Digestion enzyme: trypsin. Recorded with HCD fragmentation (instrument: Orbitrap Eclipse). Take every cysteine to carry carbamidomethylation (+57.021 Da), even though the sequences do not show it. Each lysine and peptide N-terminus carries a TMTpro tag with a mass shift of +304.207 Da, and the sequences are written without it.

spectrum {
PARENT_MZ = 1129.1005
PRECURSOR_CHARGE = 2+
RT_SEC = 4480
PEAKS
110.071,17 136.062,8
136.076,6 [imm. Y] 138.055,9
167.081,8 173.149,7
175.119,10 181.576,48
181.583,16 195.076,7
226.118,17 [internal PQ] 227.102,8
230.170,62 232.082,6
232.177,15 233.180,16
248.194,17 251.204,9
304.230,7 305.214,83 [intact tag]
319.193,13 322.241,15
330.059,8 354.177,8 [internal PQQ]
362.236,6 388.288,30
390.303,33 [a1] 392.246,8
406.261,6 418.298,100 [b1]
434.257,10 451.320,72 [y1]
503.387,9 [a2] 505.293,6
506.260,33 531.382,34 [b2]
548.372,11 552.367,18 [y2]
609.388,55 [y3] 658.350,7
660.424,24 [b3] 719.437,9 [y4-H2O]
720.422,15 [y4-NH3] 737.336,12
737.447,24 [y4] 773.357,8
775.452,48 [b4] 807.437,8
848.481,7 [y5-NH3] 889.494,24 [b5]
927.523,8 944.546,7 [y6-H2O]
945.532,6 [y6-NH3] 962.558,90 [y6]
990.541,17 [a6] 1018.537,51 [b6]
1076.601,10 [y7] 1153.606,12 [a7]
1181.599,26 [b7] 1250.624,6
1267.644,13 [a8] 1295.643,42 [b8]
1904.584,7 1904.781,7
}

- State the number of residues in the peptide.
  Peptide length = 14 residues.

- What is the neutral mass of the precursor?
  Using (m/z − 1.00728) × 2, the mass is 2256.186 Da.

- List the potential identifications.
  LIEDNEYNPQQGTK (confidence 0.99)

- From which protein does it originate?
  Tyrosine-protein kinase Fgr (Fgr, P14234), residues 394 to 407.

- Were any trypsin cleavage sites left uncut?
  No.

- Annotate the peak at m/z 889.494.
  At m/z 889.494 the ion is b5, which denotes the first 5 residues (LIEDN), charge 1+.